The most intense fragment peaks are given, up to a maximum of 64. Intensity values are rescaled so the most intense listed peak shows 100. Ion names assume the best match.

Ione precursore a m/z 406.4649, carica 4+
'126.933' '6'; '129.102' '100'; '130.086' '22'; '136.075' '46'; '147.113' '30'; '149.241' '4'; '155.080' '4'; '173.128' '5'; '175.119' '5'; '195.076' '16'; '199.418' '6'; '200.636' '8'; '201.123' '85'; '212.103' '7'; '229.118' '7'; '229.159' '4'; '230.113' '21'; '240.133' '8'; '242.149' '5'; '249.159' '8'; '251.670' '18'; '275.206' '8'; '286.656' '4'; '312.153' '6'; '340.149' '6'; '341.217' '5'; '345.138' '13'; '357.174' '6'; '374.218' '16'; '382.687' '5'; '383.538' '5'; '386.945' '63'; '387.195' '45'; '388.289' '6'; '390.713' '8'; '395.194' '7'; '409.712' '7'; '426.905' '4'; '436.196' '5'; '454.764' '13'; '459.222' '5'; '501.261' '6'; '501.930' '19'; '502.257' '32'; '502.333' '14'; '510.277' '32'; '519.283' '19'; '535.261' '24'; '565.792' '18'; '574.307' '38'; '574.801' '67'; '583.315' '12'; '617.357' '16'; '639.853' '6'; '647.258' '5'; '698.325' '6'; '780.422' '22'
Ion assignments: 147.113 y(1); 275.206 y(2); 388.289 y(3); 502.333 y(4); 251.670 y(4)^2; 617.357 y(5); 780.422 y(6); 390.713 y(6)^2; 454.764 y(7)^2; 519.283 y(8)^2; 583.315 y(9)^2; 639.853 y(10)^2; 426.905 y(10)^3; 230.113 b(2); 345.138 b(3); 129.102 y(1)-H2O; 130.086 y(1)-NH3; 510.277 y(8)-H2O^2; 574.307 y(9)-H2O^2; 574.801 y(9)-NH3^2; 212.103 b(2)-H2O; 201.123 internal DL-CO; 229.118 internal DL; 242.149 internal LQ; 357.174 internal QDL; 136.075 Imm-Y
Best match: TQDLQEKYDNLKK - 0.99
Mods: none
Molecular formula: C70H115N19O25
Error: -0.4 ppm
Share of listed intensity explained: 63%
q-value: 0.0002
Protein: Spectrin beta chain, non-erythrocytic 1 (SPTBN1, A0A2B4S1X7)
Stretches of unproven order: T1-Q2

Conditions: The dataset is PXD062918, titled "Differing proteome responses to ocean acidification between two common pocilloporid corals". Origin (species): Stylophora pistillata. Experimental condition: material: whole body tissue; treatment: seawater pCO2 ~940 ppm; time: 62 days; medium: seawater at 28 C; method: Q Exactive HF, label-free. Proteins were digested with trypsin. The spectra were recorded with HCD fragmentation.